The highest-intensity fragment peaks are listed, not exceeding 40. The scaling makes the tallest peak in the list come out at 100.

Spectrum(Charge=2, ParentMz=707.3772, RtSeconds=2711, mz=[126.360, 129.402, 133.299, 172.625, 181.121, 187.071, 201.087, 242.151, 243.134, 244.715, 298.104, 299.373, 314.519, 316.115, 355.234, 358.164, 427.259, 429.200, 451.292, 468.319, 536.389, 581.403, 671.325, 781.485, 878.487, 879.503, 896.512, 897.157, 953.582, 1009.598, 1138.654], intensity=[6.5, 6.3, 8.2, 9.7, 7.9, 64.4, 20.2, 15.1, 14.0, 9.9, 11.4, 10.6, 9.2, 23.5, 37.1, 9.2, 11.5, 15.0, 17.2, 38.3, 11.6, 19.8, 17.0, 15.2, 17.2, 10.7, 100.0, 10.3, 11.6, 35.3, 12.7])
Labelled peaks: 242.151: b2 +QL; 355.234: b3 +L; 468.319: b4 +I; 581.403: b5 +I; 781.485: b7 +AE; 896.512: b8 +D; 1009.598: b9 +L; 201.087: y2-18; 451.292: b4-17; 187.071: int. EG; 243.134: int. LE; 298.104: int. AED-18; 316.115: int. AED; 358.164: int. EDL; 427.259: int. IIAE; 429.200: int. IAED
Top hit: QLLIIAEDLEGEA
Match confidence: confident
Modified residues: none
Elemental formula: C62H104N14O23
Precursor error: -0.0 ppm
Intensity explained: 74%
Taxon: Ferrimicrobium acidiphilum
Measured neutral mass: 1412.740 Da
Termini: one end was not made by the enzyme

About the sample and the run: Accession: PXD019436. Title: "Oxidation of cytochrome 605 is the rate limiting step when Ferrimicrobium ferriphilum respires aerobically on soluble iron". Sample species: Ferrimicrobium acidiphilum DSM 19497. Sample details: strain: DSM 19497; material: cells. Proteins were cut into peptides with trypsin. Peptides were fragmented with HCD and the spectra were recorded on Orbitrap Fusion.